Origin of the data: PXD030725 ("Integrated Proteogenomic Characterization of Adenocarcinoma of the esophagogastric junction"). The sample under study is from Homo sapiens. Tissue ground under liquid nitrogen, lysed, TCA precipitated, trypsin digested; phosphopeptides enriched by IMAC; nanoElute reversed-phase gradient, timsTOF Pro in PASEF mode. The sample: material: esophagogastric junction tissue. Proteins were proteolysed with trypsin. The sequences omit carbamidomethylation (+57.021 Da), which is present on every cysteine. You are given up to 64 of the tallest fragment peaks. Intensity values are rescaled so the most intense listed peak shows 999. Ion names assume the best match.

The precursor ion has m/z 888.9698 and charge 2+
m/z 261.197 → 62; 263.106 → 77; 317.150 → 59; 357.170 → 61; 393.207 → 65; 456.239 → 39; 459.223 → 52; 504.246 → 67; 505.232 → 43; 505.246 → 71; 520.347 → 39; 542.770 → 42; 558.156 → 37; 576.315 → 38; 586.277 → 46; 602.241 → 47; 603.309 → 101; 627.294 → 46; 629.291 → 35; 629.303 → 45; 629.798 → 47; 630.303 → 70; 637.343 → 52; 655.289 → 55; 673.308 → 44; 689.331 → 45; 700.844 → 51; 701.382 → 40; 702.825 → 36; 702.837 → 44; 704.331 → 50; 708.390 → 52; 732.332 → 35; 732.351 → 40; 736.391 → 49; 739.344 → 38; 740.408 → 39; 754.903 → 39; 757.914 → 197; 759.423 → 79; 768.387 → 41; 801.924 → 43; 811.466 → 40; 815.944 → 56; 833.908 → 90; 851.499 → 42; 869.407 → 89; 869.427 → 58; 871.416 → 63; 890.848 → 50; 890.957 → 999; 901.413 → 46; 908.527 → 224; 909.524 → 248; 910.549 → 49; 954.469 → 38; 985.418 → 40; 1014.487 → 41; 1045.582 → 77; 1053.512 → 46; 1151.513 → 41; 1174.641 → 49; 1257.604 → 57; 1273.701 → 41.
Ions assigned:
m/z 520.347: y4
m/z 811.466: y6
m/z 908.527: y7
m/z 1045.582: y8
m/z 1174.641: y9
m/z 1273.701: y10
m/z 637.343: y10++
m/z 701.382: y11++
m/z 757.914: y12++
m/z 263.106: b2
m/z 504.246: b4
m/z 603.309: b5
m/z 732.351: b6
m/z 869.407: b7
m/z 1257.604: b10
m/z 629.303: b10++
m/z 702.837: b11++
m/z 586.277: b5-NH3
m/z 909.524: y7 M+1
Proposed peptide: FDLQVEHPYQFLLK [99%]
Theoretical neutral mass: 1775.9247 Da | Share of listed intensity explained: 33% | Bonds covered: 9 of 13 | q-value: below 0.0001 | Neutral mass: 1775.925 Da | Order taken from the database: F1-D2, Y9-Q10, L12-K14